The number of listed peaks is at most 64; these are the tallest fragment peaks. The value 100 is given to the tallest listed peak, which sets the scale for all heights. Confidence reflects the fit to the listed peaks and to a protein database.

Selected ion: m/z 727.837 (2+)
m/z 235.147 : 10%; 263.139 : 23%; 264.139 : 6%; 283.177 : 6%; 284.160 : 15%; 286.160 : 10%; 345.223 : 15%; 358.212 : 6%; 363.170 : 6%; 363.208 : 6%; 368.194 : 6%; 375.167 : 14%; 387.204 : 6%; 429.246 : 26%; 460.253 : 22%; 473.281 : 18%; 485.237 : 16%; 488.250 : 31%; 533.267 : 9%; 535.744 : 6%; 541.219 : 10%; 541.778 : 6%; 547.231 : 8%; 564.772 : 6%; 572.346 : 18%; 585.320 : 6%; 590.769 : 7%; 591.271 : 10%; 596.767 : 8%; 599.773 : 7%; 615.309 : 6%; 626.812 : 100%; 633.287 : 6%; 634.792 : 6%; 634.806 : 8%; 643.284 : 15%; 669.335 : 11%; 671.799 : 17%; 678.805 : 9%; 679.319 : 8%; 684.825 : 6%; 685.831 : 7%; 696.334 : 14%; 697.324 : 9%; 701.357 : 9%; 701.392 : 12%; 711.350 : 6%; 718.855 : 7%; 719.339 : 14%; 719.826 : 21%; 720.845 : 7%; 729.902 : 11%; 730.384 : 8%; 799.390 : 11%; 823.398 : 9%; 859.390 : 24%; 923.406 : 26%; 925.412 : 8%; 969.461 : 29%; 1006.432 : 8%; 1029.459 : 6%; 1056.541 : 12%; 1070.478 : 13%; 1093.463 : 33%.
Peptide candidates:
* VYVSM(ox)YDGYVSR | 0.90
Mods: oxidation on M5
Chemical formula: C65H95N15O21S
Intensity explained: 17%
Bond coverage: 5 of 11
Order not fixed by the main ion series: V1-Y2, D7-R12
Fragment ions:
m/z 235.147 : 10% <a2>; 263.139 : 23% <b2>; 264.139 : 6% <n/a>; 283.177 : 6% <n/a>; 284.160 : 15% <n/a>; 286.160 : 10% <n/a>; 345.223 : 15% <n/a>; 358.212 : 6% <n/a>; 363.170 : 6% <n/a>; 363.208 : 6% <n/a>; 368.194 : 6% <n/a>; 375.167 : 14% <n/a>; 387.204 : 6% <n/a>; 429.246 : 26% <n/a>; 460.253 : 22% <n/a>; 473.281 : 18% <n/a>; 485.237 : 16% <n/a>; 488.250 : 31% <n/a>; 533.267 : 9% <n/a>; 535.744 : 6% <n/a>; 541.219 : 10% <n/a>; 541.778 : 6% <n/a>; 547.231 : 8% <y9^2>; 564.772 : 6% <y10-CH4SO^2>; 572.346 : 18% <n/a>; 585.320 : 6% <n/a>; 590.769 : 7% <n/a>; 591.271 : 10% <n/a>; 596.767 : 8% <y10^2>; 599.773 : 7% <n/a>; 615.309 : 6% <n/a>; 626.812 : 100% <n/a>; 633.287 : 6% <n/a>; 634.792 : 6% <n/a>; 634.806 : 8% <n/a>; 643.284 : 15% <n/a>; 669.335 : 11% <n/a>; 671.799 : 17% <n/a>; 678.805 : 9% <n/a>; 679.319 : 8% <n/a>; 684.825 : 6% <n/a>; 685.831 : 7% <n/a>; 696.334 : 14% <y6>; 697.324 : 9% <n/a>; 701.357 : 9% <n/a>; 701.392 : 12% <n/a>; 711.350 : 6% <n/a>; 718.855 : 7% <n/a>; 719.339 : 14% <n/a>; 719.826 : 21% <n/a>; 720.845 : 7% <n/a>; 729.902 : 11% <n/a>; 730.384 : 8% <n/a>; 799.390 : 11% <n/a>; 823.398 : 9% <n/a>; 859.390 : 24% <y7>; 923.406 : 26% <n/a>; 925.412 : 8% <n/a>; 969.461 : 29% <n/a>; 1006.432 : 8% <y8>; 1029.459 : 6% <y9-CH4SO>; 1056.541 : 12% <n/a>; 1070.478 : 13% <n/a>; 1093.463 : 33% <y9>.

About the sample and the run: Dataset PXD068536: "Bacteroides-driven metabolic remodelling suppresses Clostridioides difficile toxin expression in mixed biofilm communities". The specimen is from Phocaeicola dorei CL02T00C15. Experimental condition: strain: CL02T00C15; medium: SAB+ broth. Proteins were cut into peptides with trypsin. Note that the instrument was timsTOF Pro.